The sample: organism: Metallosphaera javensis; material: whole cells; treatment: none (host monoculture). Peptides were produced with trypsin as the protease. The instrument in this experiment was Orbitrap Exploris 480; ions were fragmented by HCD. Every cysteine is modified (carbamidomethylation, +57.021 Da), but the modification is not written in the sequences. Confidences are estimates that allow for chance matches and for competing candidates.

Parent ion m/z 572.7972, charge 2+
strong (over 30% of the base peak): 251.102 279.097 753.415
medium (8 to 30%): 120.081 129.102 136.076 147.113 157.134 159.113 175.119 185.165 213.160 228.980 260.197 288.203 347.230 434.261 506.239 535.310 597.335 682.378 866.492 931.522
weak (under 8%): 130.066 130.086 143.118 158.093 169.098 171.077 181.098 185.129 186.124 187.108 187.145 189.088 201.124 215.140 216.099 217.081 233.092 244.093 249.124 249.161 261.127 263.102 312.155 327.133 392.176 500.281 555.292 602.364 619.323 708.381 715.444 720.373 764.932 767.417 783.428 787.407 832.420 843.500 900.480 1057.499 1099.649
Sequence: DYLAFTSSLK, almost certain
Mods: none; Molecular formula: C53H81N11O17; Mass error: -1.2 ppm; Explained intensity: 58%; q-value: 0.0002; Precursor neutral mass: 1143.580 Da; Residues whose order the peaks leave open: D1-Y2
Fragment matches: {"120.081": "F immonium", "129.102": "y1-H2O+", "130.086": "y1-NH3+", "136.076": "Y immonium", "147.113": "y1+", "157.134": "internal-LA-CO", "171.077": "internal-TS-H2O", "185.129": "internal-LA", "189.088": "internal-TS", "201.124": "internal-SL", "249.124": "internal-FT", "251.102": "a2+", "260.197": "y2+", "279.097": "b2+", "347.230": "y3+", "434.261": "y4+", "535.310": "y5+", "682.378": "y6+", "753.415": "y7+", "866.492": "y8+"}